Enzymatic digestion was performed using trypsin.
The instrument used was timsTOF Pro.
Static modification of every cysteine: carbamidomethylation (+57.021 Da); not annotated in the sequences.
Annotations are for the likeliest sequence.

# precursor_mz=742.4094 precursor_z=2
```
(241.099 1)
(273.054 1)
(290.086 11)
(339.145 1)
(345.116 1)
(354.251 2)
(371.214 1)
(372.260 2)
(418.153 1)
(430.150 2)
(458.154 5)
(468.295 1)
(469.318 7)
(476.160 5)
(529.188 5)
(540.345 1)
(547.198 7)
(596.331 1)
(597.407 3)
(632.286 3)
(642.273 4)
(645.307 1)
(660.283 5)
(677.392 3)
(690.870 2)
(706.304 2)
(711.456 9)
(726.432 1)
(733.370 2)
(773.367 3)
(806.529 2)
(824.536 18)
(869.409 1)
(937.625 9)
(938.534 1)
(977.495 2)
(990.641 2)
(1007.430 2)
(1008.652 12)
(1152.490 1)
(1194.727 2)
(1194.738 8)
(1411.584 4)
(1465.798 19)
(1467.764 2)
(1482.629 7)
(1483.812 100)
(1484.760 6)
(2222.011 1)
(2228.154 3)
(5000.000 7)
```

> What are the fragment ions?
372.260  y3 +KPK
469.318  y4 +P
597.407  y5 +K
711.456  y6 +N
824.536  y7 +L
937.625  y8 +I
1008.652  y9 +A
1194.738  y10 +W
290.086  b2 +EC
476.160  b3 +W
547.198  b4 +A
660.283  b5 +I
773.367  b6 +L
354.251  y3-18
458.154  b3-18
529.188  b4-18
642.273  b5-18
869.409  b7-18
632.286  a5
1483.812  precursor
418.153  internal CWA
468.295  internal NKPK

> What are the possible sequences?
* ECWAILNKPKPK (confidence 99%)